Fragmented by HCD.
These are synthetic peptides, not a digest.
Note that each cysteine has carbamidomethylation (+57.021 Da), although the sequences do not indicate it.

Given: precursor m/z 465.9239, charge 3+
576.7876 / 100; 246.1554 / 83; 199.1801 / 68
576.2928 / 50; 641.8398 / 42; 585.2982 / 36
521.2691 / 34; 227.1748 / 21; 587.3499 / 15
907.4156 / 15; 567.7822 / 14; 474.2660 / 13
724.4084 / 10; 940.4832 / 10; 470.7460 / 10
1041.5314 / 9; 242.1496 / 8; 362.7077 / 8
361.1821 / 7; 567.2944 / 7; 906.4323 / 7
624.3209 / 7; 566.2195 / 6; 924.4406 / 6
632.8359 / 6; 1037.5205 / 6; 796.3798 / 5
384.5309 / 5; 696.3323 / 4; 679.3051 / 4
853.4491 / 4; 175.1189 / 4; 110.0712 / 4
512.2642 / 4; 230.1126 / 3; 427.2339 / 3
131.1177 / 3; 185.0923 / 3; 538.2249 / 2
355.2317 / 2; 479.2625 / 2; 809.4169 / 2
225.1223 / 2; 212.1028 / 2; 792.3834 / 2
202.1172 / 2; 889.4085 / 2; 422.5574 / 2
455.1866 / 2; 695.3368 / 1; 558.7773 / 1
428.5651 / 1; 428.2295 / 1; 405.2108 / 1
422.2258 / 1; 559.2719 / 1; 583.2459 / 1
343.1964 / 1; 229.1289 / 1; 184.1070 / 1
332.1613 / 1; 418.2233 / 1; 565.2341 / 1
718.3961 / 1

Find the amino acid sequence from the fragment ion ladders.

At charge 3+, a precursor m/z of 465.9239 gives a neutral mass of 1394.750 Da.

For the y series, read from the C-terminus and start from water plus a proton (19.018):
y1 175.1189: +156.1011 = R
y2 246.1554: +71.0365 = A
y3 361.1821: +115.0267 = D
y4 474.2660: +113.0839 = L/I
y5 587.3499: +113.0839 = L/I
y6 724.4084: +137.0585 = H
y7 853.4491: +129.0407 = E
y8 940.4832: +87.0341 = S
y9 1041.5314: +101.0482 = T
How far from the last y ion to MH+? 354.23 = residues not identified by this step

Series: b; read from: N-terminus; start: a proton (1.007):
b2 227.1748: +226.1675 = perhaps L/I + L/I
b3 355.2317: +128.0569 = Q
b? 809.4169: +454.1852 = residues not identified by this step

These steps get as far as <226.1675>QTSEHLLDAR, leaving the gaps open. L stands for leucine or isoleucine, which have the same mass.

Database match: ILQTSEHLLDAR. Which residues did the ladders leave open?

IL accounts for the 226.1675 gap (calc. 226.168).
Peptide mass: 1394.752 Da (calculated).

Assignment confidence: almost certain, 99%
Assignments:
m/z 110.0712: immonium H
m/z 175.1189: y1
m/z 199.1801: a2
m/z 202.1172: int(QT-CO)
m/z 212.1028: int(QT-H2O)
m/z 227.1748: b2
m/z 229.1289: y2-NH3
m/z 230.1126: int(QT)
m/z 242.1496: int(LQ)
m/z 246.1554: y2
m/z 343.1964: int(LQT)
m/z 355.2317: b3
m/z 361.1821: y3
m/z 362.7077: y6²⁺
m/z 405.2108: b7²⁺
m/z 418.2233: y7-H2O²⁺
m/z 427.2339: y7²⁺
m/z 428.2295: y11³⁺
m/z 428.5651: y11³⁺ 13C
m/z 455.1866: int(TSEH)
m/z 470.7460: y8²⁺
m/z 474.2660: y4
m/z 479.2625: int(HLLD)
m/z 512.2642: y9-H2O²⁺
m/z 521.2691: y9²⁺
m/z 567.2944: b10-NH3²⁺
m/z 576.2928: y10-H2O²⁺
m/z 576.7876: y10-NH3²⁺
m/z 585.2982: y10²⁺
m/z 587.3499: y5
m/z 632.8359: y11-H2O²⁺
m/z 641.8398: y11²⁺
m/z 724.4084: y6
m/z 792.3834: b7-NH3
m/z 809.4169: b7
m/z 853.4491: y7
m/z 940.4832: y8
m/z 1041.5314: y9